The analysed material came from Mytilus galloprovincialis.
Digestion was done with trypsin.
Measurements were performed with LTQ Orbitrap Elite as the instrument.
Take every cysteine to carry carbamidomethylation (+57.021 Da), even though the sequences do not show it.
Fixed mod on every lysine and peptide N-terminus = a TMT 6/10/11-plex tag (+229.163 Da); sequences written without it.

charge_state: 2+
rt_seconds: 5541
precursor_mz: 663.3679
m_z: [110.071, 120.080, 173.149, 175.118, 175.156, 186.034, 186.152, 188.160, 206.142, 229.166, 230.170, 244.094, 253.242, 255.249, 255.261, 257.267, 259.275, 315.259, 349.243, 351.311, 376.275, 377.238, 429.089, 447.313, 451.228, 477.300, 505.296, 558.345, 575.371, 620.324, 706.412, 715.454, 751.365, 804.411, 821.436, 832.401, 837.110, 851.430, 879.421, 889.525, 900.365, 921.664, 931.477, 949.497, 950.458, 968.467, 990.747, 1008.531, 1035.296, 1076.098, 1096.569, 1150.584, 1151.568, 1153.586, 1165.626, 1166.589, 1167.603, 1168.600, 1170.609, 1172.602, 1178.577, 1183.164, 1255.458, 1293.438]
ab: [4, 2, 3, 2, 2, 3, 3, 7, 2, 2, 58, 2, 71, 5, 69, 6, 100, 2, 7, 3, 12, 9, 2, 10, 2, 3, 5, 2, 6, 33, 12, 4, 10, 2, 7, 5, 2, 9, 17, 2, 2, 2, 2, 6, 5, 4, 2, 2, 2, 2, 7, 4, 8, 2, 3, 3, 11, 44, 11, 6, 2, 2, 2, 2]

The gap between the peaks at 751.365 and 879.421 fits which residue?
The gap equals 128.056 and corresponds to glutamine (Q), which has a residue mass of 128.059.

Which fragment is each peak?
y1 = 376.275; y2 = 447.313; y3 = 575.371; y4 = 706.412; y5 = 821.436; y6 = 949.497; b1 = 377.238; b2 = 505.296; b3 = 620.324; b4 = 751.365; b5 = 879.421; b6 = 950.458; y3-NH3 = 558.345; y5-NH3 = 804.411; y6-H2O = 931.477; a1 = 349.243; a2 = 477.300; a5 = 851.430; immonium F = 120.080; tag ion = 230.170

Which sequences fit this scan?
FQDMQAK, high

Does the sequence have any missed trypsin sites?
Missed cleavages: none.

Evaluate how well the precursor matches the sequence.
Theory gives m/z 663.3680; the error is then -0.2 ppm.

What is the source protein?
EML-like second beta-propeller domain-containing protein (MGAL_10B092170B, A0A8B6GWZ7), residues 831 to 837; the same sequence is also encoded elsewhere (other genes: 1).